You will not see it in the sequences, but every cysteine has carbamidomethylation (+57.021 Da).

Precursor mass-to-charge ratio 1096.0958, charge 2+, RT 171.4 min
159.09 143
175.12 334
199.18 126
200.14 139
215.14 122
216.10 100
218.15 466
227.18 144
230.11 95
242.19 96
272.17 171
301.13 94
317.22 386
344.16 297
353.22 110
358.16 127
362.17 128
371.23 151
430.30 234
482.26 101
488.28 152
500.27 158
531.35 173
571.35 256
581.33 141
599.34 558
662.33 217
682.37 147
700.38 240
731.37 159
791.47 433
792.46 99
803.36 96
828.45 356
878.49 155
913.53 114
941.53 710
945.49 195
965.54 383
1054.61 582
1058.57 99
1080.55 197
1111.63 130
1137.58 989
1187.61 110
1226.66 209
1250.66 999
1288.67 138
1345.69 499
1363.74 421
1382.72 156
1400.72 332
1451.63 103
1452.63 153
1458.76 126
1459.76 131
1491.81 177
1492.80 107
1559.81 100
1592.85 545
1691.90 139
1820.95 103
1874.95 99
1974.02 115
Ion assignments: [(218.15, "y(2) +AK"), (317.22, "y(3) +V"), (430.30, "y(4) +L"), (531.35, "y(5) +T"), (791.47, "y(7) +PY"), (878.49, "y(8) +S"), (965.54, "y(9) +S"), (1080.55, "y(10) +D"), (1137.58, "y(11) +G"), (1250.66, "y(12) +L"), (1363.74, "y(13) +I"), (682.37, "y(13)^2"), (1491.81, "y(14) +Q"), (1592.85, "y(15) +T"), (1691.90, "y(16) +V"), (1820.95, "y(17) +E"), (242.19, "b(2) +KL"), (371.23, "b(3) +E"), (500.27, "b(4) +E"), (599.34, "b(5) +V"), (700.38, "b(6) +T"), (828.45, "b(7) +Q"), (941.53, "b(8) +I"), (1054.61, "b(9) +L"), (1111.63, "b(10) +G"), (1226.66, "b(11) +D"), (1400.72, "b(13) +SS"), (1874.95, "b(17)"), (1974.02, "b(18) +V"), (200.14, "y(2)-18"), (353.22, "b(3)-18"), (482.26, "b(4)-18"), (581.33, "b(5)-18"), (1382.72, "b(13)-18"), (913.53, "a(8)"), (199.18, "int IL-28"), (215.14, "int TL"), (227.18, "int IL"), (230.11, "int TQ"), (344.16, "int PYT-18"), (358.16, "int EEV"), (362.17, "int PYT")]
Suggested sequence: KLEEVTQILGDSSPYTLVAK, very strong, 99%
Mods: none
Molecular formula: C98H163N23O33
Calculated monoisotopic mass: 2190.1784 Da
Residues whose order the peaks leave open: K1-L2, P14-Y15, A19-K20

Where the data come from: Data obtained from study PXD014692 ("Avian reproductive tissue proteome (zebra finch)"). Biological source: Taeniopygia guttata. The proteins underwent trypsin digestion. Recorded with HCD fragmentation (instrument: Q Exactive).